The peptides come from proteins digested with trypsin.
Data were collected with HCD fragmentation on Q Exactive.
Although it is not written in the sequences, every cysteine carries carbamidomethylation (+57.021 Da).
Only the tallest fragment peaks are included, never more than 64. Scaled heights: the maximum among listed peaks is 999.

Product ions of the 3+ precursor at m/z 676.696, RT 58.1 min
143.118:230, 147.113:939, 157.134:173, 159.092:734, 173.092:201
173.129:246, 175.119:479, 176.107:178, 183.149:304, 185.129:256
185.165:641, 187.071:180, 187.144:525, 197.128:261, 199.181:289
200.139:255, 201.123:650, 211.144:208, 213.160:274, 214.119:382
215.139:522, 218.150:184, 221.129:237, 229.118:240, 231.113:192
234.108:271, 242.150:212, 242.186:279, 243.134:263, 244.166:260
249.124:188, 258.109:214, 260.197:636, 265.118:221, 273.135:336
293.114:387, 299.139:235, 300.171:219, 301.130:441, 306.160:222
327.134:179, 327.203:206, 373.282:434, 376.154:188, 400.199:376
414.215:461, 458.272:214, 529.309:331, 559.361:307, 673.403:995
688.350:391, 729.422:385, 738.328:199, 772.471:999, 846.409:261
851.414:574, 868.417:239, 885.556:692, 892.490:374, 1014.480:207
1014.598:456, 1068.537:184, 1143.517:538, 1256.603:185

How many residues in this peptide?
A total of 16 residues.

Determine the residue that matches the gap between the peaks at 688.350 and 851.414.
The spacing of 163.064 matches tyrosine (Y), whose residue mass is 163.063.

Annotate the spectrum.
y1 +K at 147.113, y2 +L at 260.197, y3 +L at 373.282, y3^2 at 187.144, y4 +W at 559.361, y5 +N at 673.403, y6 +V at 772.471, y7 +L at 885.556, y8 +E at 1014.598, b2 +IK at 242.186, b6 at 688.350, b7 +Y at 851.414, b8 +Y at 1014.480, b9 +E at 1143.517, b10 +L at 1256.603, int LVN at 327.203, int VNW at 400.199, int NWL at 414.215, imm W at 159.092

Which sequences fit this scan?
IKSTEEYYELVNWLLK, probability 99%

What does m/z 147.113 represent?
At m/z 147.113: y1, corresponding to the last residue (K), charge 1+.

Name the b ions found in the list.
b2, b6, b7, b8, b9 and b10.

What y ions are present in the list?
y1, y2, y3, y4, y5, y6, y7 and y8.